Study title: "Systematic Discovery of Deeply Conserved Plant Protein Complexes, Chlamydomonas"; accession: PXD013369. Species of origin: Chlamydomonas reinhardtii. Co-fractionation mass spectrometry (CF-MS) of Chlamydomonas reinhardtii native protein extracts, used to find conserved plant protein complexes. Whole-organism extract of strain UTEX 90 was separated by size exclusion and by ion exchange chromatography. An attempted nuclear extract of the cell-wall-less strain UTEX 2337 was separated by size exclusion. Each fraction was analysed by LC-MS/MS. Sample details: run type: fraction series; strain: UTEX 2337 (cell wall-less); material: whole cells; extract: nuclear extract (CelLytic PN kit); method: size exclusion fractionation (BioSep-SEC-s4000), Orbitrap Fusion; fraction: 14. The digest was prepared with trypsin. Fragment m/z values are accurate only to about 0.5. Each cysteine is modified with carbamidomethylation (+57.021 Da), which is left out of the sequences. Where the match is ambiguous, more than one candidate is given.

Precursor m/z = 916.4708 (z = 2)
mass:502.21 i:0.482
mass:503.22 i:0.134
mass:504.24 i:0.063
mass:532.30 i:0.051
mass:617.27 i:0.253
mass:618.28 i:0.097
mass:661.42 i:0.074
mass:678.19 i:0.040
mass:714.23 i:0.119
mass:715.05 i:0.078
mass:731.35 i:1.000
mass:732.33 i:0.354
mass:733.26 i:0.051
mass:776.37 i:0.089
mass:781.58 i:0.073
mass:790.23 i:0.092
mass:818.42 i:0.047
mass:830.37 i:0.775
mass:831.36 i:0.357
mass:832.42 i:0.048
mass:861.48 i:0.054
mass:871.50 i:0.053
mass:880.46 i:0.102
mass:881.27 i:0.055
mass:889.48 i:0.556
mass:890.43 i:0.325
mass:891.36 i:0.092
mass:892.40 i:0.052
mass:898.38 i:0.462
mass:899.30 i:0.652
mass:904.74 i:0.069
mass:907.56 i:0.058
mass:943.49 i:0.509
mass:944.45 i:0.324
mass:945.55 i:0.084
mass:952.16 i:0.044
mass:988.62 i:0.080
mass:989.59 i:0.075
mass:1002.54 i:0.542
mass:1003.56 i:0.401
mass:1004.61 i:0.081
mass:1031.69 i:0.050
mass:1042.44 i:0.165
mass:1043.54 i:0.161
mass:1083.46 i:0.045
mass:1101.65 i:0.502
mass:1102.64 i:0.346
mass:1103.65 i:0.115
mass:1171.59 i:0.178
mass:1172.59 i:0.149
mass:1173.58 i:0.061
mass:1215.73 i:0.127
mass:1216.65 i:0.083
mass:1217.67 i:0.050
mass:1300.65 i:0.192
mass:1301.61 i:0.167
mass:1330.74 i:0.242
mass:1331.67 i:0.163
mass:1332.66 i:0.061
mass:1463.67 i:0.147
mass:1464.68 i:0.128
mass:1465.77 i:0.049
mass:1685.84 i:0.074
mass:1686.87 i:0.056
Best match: IAALYEEVLVNDPEEK, firm
Elemental formula: C82H130N18O29 | Calculated mass: 1830.9251 Da | Precursor error: +1.1 ppm | Measured neutral mass: 1830.927 Da | Order not shown by the fragments: I1-L4, P13-E15
Ions assigned: 502.21 = y4; 617.27 = y5 +D; 731.35 = y6 +N; 830.37 = y7 +V; 943.49 = y8 +L; 1042.44 = y9 +V; 1171.59 = y10 +E; 1300.65 = y11 +E; 1463.67 = y12 +Y; 532.30 = b5; 661.42 = b6 +E; 790.23 = b7 +E; 889.48 = b8 +V; 1002.54 = b9 +L; 1101.65 = b10 +V; 1215.73 = b11 +N; 1330.74 = b12 +D; 1685.84 = b15 +PEE; 714.23 = y6-17; 871.50 = b8-18; 861.48 = a8; 907.56 = precursor-18^2; 503.22 = y4 M+1; 618.28 = y5 M+1; 732.33 = y6 M+1; 831.36 = y7 M+1; 890.43 = b8 M+1; 944.45 = y8 M+1; 1003.56 = b9 M+1; 1102.64 = b10 M+1; 1172.59 = y10 M+1; 1216.65 = b11 M+1; 1301.61 = y11 M+1; 1331.67 = b12 M+1; 1464.68 = y12 M+1; 1686.87 = b15 M+1